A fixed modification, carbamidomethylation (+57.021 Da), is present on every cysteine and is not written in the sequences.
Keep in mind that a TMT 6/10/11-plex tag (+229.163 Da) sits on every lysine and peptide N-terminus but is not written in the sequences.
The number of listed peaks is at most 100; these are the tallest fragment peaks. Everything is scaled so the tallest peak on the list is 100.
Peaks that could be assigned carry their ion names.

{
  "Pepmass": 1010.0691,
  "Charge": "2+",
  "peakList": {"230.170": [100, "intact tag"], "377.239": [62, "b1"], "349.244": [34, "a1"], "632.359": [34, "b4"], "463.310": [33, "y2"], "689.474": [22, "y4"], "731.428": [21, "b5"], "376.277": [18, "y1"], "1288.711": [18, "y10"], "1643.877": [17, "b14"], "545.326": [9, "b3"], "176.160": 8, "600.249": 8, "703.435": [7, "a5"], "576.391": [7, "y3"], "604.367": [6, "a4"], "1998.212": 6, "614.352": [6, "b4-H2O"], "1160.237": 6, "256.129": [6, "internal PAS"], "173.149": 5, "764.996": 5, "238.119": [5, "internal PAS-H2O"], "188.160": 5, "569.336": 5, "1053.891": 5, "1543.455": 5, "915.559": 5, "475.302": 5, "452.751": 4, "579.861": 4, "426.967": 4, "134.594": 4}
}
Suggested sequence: FPASVPMGAQDLISK, probability 0.99
Error: -2.0 ppm
Explained intensity: 83%
Protein: Aurora kinase B (AURKB, Q96GD4)
Precursor neutral mass: 2018.124 Da
Order not fixed by the main ion series: P2-A3, P6-D11

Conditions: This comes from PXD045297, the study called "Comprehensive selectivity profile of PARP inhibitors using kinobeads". Sample species: Homo sapiens. Conditions of this sample: material: lysate mix of HEK293, K-562, HepG2 cells and placenta; method: kinobeads pull-down, TMT labelled. Enzymatic digestion was performed using trypsin.